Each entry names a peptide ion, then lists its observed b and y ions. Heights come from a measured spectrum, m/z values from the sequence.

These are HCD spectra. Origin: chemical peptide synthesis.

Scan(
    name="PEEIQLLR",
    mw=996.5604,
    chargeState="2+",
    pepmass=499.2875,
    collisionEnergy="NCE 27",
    data=[
    (175.119, 25, "y1"),
    (227.103, 62, "b2"),
    (288.203, 16, "y2"),
    (356.145, 35, "b3"),
    (401.287, 14, "y3"),
    (469.229, 14, "b4"),
    (529.346, 33, "y4"),
    (710.372, 16, "b6"),
    (771.472, 100, "y6"),
    (900.515, 91, "y7")
]
)

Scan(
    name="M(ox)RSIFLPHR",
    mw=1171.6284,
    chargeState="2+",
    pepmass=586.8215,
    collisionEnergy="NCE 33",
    data=[
    (175.119, 100, "y1"),
    (304.144, 4, "b2"),
    (312.178, 5, "y2"),
    (409.231, 34, "y3"),
    (499.766, 4, "b8++"),
    (513.304, 11, "y8++"),
    (522.315, 14, "y4"),
    (651.328, 6, "b5"),
    (669.383, 21, "y5"),
    (764.412, 16, "b6"),
    (782.467, 10, "y6"),
    (869.499, 47, "y7"),
    (998.524, 42, "b8")
]
)

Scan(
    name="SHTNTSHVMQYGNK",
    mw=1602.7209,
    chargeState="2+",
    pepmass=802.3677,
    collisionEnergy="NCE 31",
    data=[
    (147.113, 6, "y1"),
    (225.098, 100, "b2"),
    (261.156, 12, "y2"),
    (318.177, 20, "y3"),
    (326.146, 21, "b3"),
    (383.167, 4, "b7++"),
    (432.702, 5, "b8++"),
    (440.189, 6, "b4"),
    (481.241, 22, "y4"),
    (498.222, 3, "b9++"),
    (541.237, 6, "b5"),
    (562.251, 10, "b10++"),
    (609.299, 10, "y5"),
    (628.269, 5, "b6"),
    (672.294, 4, "b12++"),
    (690.322, 13, "y12++"),
    (729.315, 4, "b13++"),
    (740.340, 27, "y6"),
    (758.852, 5, "y13++"),
    (765.327, 14, "b7"),
    (839.408, 11, "y7"),
    (864.396, 15, "b8"),
    (976.467, 12, "y8"),
    (995.436, 9, "b9"),
    (1063.499, 16, "y9"),
    (1123.495, 11, "b10"),
    (1164.547, 7, "y10"),
    (1278.590, 15, "y11"),
    (1286.558, 5, "b11"),
    (1379.637, 17, "y12")
]
)

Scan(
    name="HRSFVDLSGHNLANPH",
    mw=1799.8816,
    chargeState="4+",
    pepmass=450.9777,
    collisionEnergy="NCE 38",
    data=[
    (147.587, 11, "b2++"),
    (156.077, 89, "y1"),
    (191.103, 14, "b3++"),
    (253.130, 95, "y2"),
    (264.638, 22, "b4++"),
    (294.167, 11, "b2"),
    (314.172, 14, "b5++"),
    (367.172, 5, "y3"),
    (371.685, 100, "b6++"),
    (379.525, 10, "b10+++"),
    (381.199, 11, "b3"),
    (401.701, 5, "y7++"),
    (417.539, 24, "b11+++"),
    (428.227, 13, "b7++"),
    (430.212, 2, "y8++"),
    (438.210, 13, "y4"),
    (455.234, 2, "b12+++"),
    (471.743, 7, "b8++"),
    (473.728, 4, "y9++"),
    (474.237, 2, "y13+++"),
    (528.268, 36, "b4"),
    (530.270, 2, "y10++"),
    (551.294, 8, "y5"),
    (555.281, 8, "y15+++"),
    (568.783, 11, "b10++"),
    (587.784, 2, "y11++"),
    (625.805, 15, "b11++"),
    (627.336, 10, "b5"),
    (665.337, 6, "y6"),
    (682.347, 3, "b12++"),
    (717.865, 2, "b13++"),
    (742.363, 40, "b6"),
    (754.368, 1, "y14++"),
    (855.447, 5, "b7"),
    (942.479, 2, "b8"),
    (946.449, 1, "y9"),
    (999.501, 14, "b9")
]
)

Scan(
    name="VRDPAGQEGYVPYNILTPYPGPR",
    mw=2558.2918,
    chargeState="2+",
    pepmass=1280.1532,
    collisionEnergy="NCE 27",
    data=[
    (175.119, 2, "y1"),
    (256.177, 9, "b2"),
    (272.172, 2, "y2"),
    (371.204, 100, "b3"),
    (426.246, 9, "y4"),
    (539.294, 3, "b5"),
    (596.315, 5, "b6"),
    (686.362, 15, "y6"),
    (724.374, 4, "b7"),
    (787.410, 10, "y7"),
    (853.416, 35, "b8"),
    (900.494, 3, "y8"),
    (1013.578, 4, "y9"),
    (1073.501, 3, "b10"),
    (1172.569, 14, "b11"),
    (1387.737, 28, "y12"),
    (1486.805, 5, "y13"),
    (1706.890, 11, "y15"),
    (1772.897, 3, "b16"),
    (1873.944, 3, "b17")
]
)

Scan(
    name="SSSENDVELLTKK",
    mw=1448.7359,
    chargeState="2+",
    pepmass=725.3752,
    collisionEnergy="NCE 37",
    data=[
    (147.113, 41, "y1"),
    (175.071, 57, "b2"),
    (262.103, 11, "b3"),
    (275.208, 58, "y2"),
    (376.255, 100, "y3"),
    (391.146, 7, "b4"),
    (415.771, 3, "y7++"),
    (473.284, 3, "y8++"),
    (489.340, 68, "y4"),
    (505.189, 4, "b5"),
    (530.306, 8, "y9++"),
    (594.827, 4, "y10++"),
    (602.424, 63, "y5"),
    (620.216, 11, "b6"),
    (638.343, 14, "y11++"),
    (681.859, 2, "y12++"),
    (731.466, 78, "y6"),
    (830.535, 54, "y7"),
    (848.327, 3, "b8"),
    (945.562, 43, "y8"),
    (1059.604, 53, "y9"),
    (1188.647, 17, "y10"),
    (1275.679, 19, "y11")
]
)

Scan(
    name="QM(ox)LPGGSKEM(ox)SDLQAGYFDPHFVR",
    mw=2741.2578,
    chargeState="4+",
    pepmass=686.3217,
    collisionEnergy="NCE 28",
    data=[
    (175.119, 9, "y1"),
    (274.187, 7, "y2"),
    (276.101, 33, "b2"),
    (279.661, 7, "y4++"),
    (328.187, 100, "y5++"),
    (385.701, 6, "y6++"),
    (389.185, 22, "b3"),
    (421.256, 11, "y3"),
    (459.235, 17, "y7++"),
    (540.767, 9, "y8++"),
    (543.260, 1, "b5"),
    (551.267, 1, "y14+++"),
    (558.315, 7, "y4"),
    (569.277, 25, "y9++"),
    (600.279, 3, "y15+++"),
    (600.281, 3, "b6"),
    (604.796, 27, "y10++"),
    (647.276, 6, "b12++"),
    (655.367, 65, "y5"),
    (668.825, 9, "y11++"),
    (703.818, 5, "b13++"),
    (715.002, 2, "y18+++"),
    (725.367, 7, "y12++"),
    (734.009, 2, "y19+++"),
    (753.016, 11, "y20+++"),
    (767.847, 5, "b14++"),
    (770.394, 23, "y6"),
    (785.367, 76, "y21+++"),
    (823.062, 14, "y22+++"),
    (826.397, 5, "y14++"),
    (831.877, 6, "b16++"),
    (899.914, 3, "y15++"),
    (917.463, 24, "y7"),
    (1044.456, 2, "b19++"),
    (1080.526, 7, "y8"),
    (1137.548, 18, "y9"),
    (1208.585, 11, "y10"),
    (1336.643, 2, "y11")
]
)

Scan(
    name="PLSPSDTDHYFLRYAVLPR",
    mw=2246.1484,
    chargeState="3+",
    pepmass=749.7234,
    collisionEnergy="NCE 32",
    data=[
    (175.119, 4, "y1"),
    (211.144, 52, "b2"),
    (272.172, 6, "y2"),
    (298.176, 43, "b3"),
    (385.256, 1, "y3"),
    (437.767, 1, "y7++"),
    (484.324, 1, "y4"),
    (494.309, 1, "y8++"),
    (567.843, 3, "y9++"),
    (649.374, 7, "y10++"),
    (717.904, 71, "y11++"),
    (775.417, 7, "y12++"),
    (825.941, 27, "y13++"),
    (883.455, 12, "y14++"),
    (926.971, 22, "y15++"),
    (975.497, 100, "y16++"),
    (1019.013, 83, "y17++"),
    (1075.555, 18, "y18++")
]
)

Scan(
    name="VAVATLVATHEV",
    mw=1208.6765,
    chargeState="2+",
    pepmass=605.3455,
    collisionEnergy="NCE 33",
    data=[
    (118.086, 1, "y1"),
    (171.113, 100, "b2"),
    (247.129, 1, "y2"),
    (270.181, 48, "b3"),
    (328.174, 1, "y6++"),
    (341.218, 11, "b4"),
    (384.188, 45, "y3"),
    (384.716, 1, "y7++"),
    (435.240, 1, "y8++"),
    (442.266, 5, "b5"),
    (485.235, 28, "y4"),
    (546.806, 3, "b11++"),
    (555.350, 7, "b6"),
    (556.273, 43, "y5"),
    (654.419, 1, "b7"),
    (655.341, 47, "y6"),
    (768.425, 24, "y7"),
    (869.473, 37, "y8"),
    (940.510, 38, "y9"),
    (1039.578, 16, "y10"),
    (1092.605, 2, "b11"),
    (1110.615, 7, "y11")
]
)

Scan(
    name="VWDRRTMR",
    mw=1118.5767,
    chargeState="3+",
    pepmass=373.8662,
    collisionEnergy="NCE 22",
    data=[
    (175.119, 19, "y1"),
    (282.158, 4, "y4++"),
    (286.155, 5, "b2"),
    (360.208, 100, "y5++"),
    (401.182, 27, "b3"),
    (417.722, 13, "y6++"),
    (473.240, 3, "b7++"),
    (510.761, 12, "y7++")
]
)

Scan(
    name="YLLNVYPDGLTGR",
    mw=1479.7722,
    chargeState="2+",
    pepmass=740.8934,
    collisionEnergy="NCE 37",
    data=[
    (175.119, 9, "y1"),
    (232.140, 4, "y2"),
    (277.155, 54, "b2"),
    (333.188, 5, "y3"),
    (358.190, 4, "y7++"),
    (390.239, 7, "b3"),
    (439.722, 2, "y8++"),
    (503.294, 100, "y5"),
    (603.350, 5, "b5"),
    (618.321, 9, "y6"),
    (715.373, 84, "y7"),
    (878.437, 64, "y8"),
    (977.505, 20, "y9"),
    (978.493, 8, "b8"),
    (1091.548, 30, "y10"),
    (1204.632, 18, "y11"),
    (1317.716, 1, "y12")
]
)

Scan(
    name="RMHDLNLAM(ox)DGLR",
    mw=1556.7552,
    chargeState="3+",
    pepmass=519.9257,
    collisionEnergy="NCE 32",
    data=[
    (175.119, 8, "y1"),
    (213.108, 7, "b3++"),
    (270.621, 50, "b4++"),
    (288.149, 3, "b2"),
    (288.203, 1, "y2"),
    (304.147, 3, "y5++"),
    (327.163, 21, "b5++"),
    (339.666, 3, "y6++"),
    (345.224, 28, "y3"),
    (384.185, 100, "b6++"),
    (396.208, 2, "y7++"),
    (425.208, 9, "b3"),
    (440.727, 24, "b7++"),
    (453.229, 1, "y8++"),
    (460.251, 17, "y4"),
    (476.245, 5, "b8++"),
    (540.235, 37, "b4"),
    (549.763, 1, "b9++"),
    (567.285, 1, "y10++"),
    (607.276, 31, "b10++"),
    (607.287, 31, "y5"),
    (635.814, 1, "y11++"),
    (653.319, 11, "b5"),
    (678.324, 34, "y6"),
    (767.362, 32, "b6"),
    (791.408, 9, "y7"),
    (880.446, 3, "b7"),
    (905.451, 7, "y8"),
    (951.483, 2, "b8"),
    (1018.535, 1, "y9"),
    (1133.562, 1, "y10")
]
)

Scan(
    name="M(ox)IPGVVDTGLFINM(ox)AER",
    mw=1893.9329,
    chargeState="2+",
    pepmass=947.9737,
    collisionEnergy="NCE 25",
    data=[
    (175.119, 1, "y1"),
    (261.127, 7, "b2"),
    (304.162, 1, "y2"),
    (358.180, 1, "b3"),
    (375.199, 1, "y3"),
    (415.201, 1, "b4"),
    (514.269, 4, "b5"),
    (522.234, 1, "y4"),
    (584.295, 1, "y10++"),
    (613.338, 3, "b6"),
    (636.277, 4, "y5"),
    (691.343, 1, "y12++"),
    (728.365, 1, "b7"),
    (740.877, 1, "y13++"),
    (749.361, 3, "y6"),
    (769.388, 1, "y14++"),
    (817.914, 100, "y15++"),
    (829.412, 1, "b8"),
    (874.456, 1, "y16++"),
    (896.429, 5, "y7"),
    (999.518, 1, "b10"),
    (1009.514, 1, "y8"),
    (1066.535, 4, "y9"),
    (1146.586, 1, "b11"),
    (1167.583, 4, "y10"),
    (1259.670, 1, "b12"),
    (1282.610, 8, "y11"),
    (1373.713, 1, "b13"),
    (1381.678, 8, "y12"),
    (1480.746, 1, "y13"),
    (1520.749, 1, "b14"),
    (1537.768, 1, "y14"),
    (1634.821, 12, "y15"),
    (1720.828, 1, "b16")
]
)